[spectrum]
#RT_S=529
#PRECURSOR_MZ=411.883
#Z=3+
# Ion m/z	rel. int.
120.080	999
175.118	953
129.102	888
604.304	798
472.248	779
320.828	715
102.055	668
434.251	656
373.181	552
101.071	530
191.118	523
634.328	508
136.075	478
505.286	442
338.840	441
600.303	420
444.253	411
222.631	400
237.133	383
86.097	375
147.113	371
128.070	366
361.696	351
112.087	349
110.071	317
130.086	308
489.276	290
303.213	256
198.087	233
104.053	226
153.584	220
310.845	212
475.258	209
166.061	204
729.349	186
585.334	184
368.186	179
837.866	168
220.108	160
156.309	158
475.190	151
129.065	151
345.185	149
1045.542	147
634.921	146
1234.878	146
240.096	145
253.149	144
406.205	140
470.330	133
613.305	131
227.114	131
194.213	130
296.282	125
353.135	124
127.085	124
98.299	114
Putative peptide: SREVQEAMKR [99%]
Mods: none
Formula: C49H88N18O17S
Monoisotopic mass: 1232.6296 Da
Cleavages seen: 7 of 9
Order taken from the database: S1-E3
Marked peaks: y1+ (175.118); b4+ (472.248); immonium E (102.055); y3+ (434.251); b3+ (373.181); immonium Q (101.071); y5+ (634.328); y4+ (505.286); b5+ (600.303); a4+ (444.253); immonium R-NH3 (112.087); y2+ (303.213); immonium M (104.053); b6+ (729.349); a3+ (345.185); y4++ (253.149); precursor-NH3+++ (406.205); b2-NH3+ (227.114)

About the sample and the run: Organism: Nitrospira moscoviensis. The peptides come from proteins digested with trypsin. Instrument for these spectra: Q Exactive.